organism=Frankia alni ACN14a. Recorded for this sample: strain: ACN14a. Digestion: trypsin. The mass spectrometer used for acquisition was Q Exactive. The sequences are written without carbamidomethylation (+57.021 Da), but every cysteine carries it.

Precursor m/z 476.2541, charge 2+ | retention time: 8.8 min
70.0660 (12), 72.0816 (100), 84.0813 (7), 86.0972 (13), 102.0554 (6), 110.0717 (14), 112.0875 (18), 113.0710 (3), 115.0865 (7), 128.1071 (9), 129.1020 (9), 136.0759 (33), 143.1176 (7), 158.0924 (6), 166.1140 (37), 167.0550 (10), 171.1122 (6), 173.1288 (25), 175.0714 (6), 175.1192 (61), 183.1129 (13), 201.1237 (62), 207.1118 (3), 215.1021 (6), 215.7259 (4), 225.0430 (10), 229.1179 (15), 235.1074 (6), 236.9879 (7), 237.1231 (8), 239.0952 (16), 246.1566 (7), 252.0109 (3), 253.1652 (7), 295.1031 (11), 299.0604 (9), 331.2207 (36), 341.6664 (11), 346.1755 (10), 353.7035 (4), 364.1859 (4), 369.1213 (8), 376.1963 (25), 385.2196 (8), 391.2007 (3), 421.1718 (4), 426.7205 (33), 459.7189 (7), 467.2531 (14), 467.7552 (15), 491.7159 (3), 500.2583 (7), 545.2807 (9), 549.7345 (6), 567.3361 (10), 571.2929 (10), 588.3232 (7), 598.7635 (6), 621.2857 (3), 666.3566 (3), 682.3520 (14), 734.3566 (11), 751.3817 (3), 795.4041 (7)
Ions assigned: y1 (175.12), y2 (331.22), y5 (588.32), y6 (751.38), y6++ (376.20), y7++ (426.72), b2 (201.12), b3 (364.19), b6 (621.29), y1-NH3 (158.09), y4-NH3 (500.26), y5-NH3 (571.29), y6-NH3 (734.36), b2-H2O (183.11), b3-H2O (346.18), a2 (173.13), prec-H2O++ (467.25), internal YA-CO (207.11), internal YA (235.11), internal YAAD (421.17), imm V (72.08), imm R-NH3 (112.09), imm Y (136.08), prec-H2O++ M+1 (467.76)
Match: VTYAADRR
Chance of being right: 0.99
PTMs: none
Matched intensity: 59%
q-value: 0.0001
Protein: Secreted protein (FRAAL1879, Q0RPK2)
Residues whose order the peaks leave open: A4-D6